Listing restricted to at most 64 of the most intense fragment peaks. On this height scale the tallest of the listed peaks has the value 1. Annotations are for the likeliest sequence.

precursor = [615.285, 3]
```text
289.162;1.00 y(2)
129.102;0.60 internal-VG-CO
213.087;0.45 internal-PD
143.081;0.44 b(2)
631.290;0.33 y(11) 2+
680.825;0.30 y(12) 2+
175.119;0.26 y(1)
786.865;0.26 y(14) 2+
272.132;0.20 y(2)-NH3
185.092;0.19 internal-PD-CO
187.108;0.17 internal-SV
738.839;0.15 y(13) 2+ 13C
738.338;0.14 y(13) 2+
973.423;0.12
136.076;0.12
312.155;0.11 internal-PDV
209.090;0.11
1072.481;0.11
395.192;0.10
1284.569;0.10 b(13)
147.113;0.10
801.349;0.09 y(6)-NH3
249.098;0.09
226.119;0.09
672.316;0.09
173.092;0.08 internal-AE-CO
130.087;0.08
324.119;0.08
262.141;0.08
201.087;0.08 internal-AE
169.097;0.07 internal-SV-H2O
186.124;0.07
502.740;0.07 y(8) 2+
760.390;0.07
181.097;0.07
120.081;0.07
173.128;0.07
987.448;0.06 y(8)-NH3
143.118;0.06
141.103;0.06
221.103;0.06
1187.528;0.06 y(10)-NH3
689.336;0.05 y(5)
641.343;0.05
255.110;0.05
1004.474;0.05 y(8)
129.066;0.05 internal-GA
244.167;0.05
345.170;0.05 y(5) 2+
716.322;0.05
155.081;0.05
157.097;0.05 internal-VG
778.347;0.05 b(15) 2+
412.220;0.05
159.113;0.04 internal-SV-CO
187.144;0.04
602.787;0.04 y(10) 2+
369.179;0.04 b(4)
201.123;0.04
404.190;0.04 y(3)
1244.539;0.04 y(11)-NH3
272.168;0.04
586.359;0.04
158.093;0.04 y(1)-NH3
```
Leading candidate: AAEPDVGAESVEERDNR
Confidence: very high
Chemical formula: C73H118N24O32 | Explained intensity: 73% | Cleavages seen: 12 of 16 | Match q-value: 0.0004 | Termini: one end was not made by the enzyme | Order not fixed by the main ion series: A8-E9, S10-E12

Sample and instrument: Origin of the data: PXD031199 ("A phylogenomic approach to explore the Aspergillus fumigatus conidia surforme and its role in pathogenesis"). Experimental condition: material: conidial surface peptides (trypsin shaving); medium: potato dextrose agar. Enzymatic digestion was performed using trypsin. Acquired on Q Exactive HF.